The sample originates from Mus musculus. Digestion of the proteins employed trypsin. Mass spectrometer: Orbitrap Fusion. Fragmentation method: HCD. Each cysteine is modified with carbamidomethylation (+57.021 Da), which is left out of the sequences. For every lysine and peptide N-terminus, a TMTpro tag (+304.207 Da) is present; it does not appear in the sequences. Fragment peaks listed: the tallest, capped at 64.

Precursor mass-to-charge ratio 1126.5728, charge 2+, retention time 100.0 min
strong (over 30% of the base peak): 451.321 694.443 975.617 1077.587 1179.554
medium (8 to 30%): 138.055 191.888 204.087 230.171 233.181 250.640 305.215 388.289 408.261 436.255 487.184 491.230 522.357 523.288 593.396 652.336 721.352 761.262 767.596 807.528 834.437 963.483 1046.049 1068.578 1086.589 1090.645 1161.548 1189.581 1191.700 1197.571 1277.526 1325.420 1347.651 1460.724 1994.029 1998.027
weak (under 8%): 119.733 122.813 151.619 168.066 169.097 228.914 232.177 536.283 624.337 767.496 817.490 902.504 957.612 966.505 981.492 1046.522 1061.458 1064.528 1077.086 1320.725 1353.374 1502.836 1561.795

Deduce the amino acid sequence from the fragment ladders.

Precursor m/z 1126.5728, charge 2+, neutral mass 2251.131 Da.

From the C-terminus, the y series, with water plus one proton (19.018) as its origin:
y1 451.321: +432.303 = K(+304.21)
y2 522.357: +71.036 = A
y3 593.396: +71.039 = A
y4 694.443: +101.047 = T
y5 807.528: +113.085 = L/I
y7 975.617: +168.089 = possibly A + P (order not shown)
y8 1090.645: +115.028 = D
y9 1191.700: +101.055 = T
y10 1320.725: +129.025 = E
The last y ion falls 931.41 short of MH+, which corresponds to unidentified residues

Reading from the N-terminal end, the b series starts at a proton (1.007):
b1 436.255: +435.248 = M with the terminal +304.21
b2 523.288: +87.033 = S
b3 652.336: +129.048 = E
b? 1061.458: +409.122 = unidentified residues
b? 1277.526: +216.068 = possibly D + T, or E + S (order not shown)

b 652.336 plus y 1320.725 differs from the neutral mass plus two protons by 280.08 = unidentified residues

Combined: MSE<gap 280.08>ETD<gap 168.089>LTAAK. These steps give only the mass of each gap. Read L as L or I.

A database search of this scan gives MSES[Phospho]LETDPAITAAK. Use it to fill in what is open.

280.08 = S[Phospho]L (calculated 280.082)
168.089 = PA (calculated 168.090)
Whole peptide: calculated 2251.130 Da, measured 2251.131.

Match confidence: confident, 99%
Annotation:
- 169.097: internal PA
- 305.215: intact tag
- 408.261: a1
- 436.255: b1
- 451.321: y1
- 522.357: y2
- 523.288: b2
- 593.396: y3
- 624.337: a3
- 652.336: b3
- 694.443: y4
- 721.352: b4-H3PO4
- 807.528: y5
- 834.437: b5-H3PO4
- 957.612: y7-H2O
- 963.483: b6-H3PO4
- 975.617: y7
- 1061.458: b6
- 1064.528: b7-H3PO4
- 1077.587: parent-H3PO4++
- 1090.645: y8
- 1179.554: b8-H3PO4
- 1191.700: y9
- 1277.526: b8
- 1320.725: y10
- 1347.651: b10-H3PO4
- 1460.724: b11-H3PO4
- 1502.836: y12-H3PO4